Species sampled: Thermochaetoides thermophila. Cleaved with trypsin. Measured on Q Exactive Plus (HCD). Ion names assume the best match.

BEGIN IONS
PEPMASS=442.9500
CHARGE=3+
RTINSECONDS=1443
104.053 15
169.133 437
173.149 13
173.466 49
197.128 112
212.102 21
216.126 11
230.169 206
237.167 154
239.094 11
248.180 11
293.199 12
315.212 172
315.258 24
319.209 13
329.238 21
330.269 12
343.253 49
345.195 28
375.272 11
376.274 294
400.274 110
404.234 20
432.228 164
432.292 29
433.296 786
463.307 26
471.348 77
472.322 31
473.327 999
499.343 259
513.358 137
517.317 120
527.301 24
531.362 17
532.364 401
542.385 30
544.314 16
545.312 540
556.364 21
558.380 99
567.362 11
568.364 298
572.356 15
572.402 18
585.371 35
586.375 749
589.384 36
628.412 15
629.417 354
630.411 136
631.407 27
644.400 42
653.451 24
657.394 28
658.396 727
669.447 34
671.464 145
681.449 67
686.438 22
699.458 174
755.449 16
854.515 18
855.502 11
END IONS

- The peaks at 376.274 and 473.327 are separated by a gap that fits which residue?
  With a residue mass of 97.053, proline (P) matches the gap of 97.053.

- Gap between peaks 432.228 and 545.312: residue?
  Gap: 113.084 | Match: leucine or isoleucine (L/I) | Residue mass: 113.084

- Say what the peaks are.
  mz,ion
376.274,y1
473.327,y2
237.167,y2 2+
669.447,y4
345.195,b1
432.228,b2
545.312,b3
658.396,b4
755.449,b5
854.515,b6
527.301,b3-H2O
404.234,a2
517.317,a3
230.169,intact tag

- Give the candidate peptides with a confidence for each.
  [TMT6plex]-DSLLPVPK[TMT6plex]
Estimated probability: 0.99

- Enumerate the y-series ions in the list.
  y1, y2 and y4.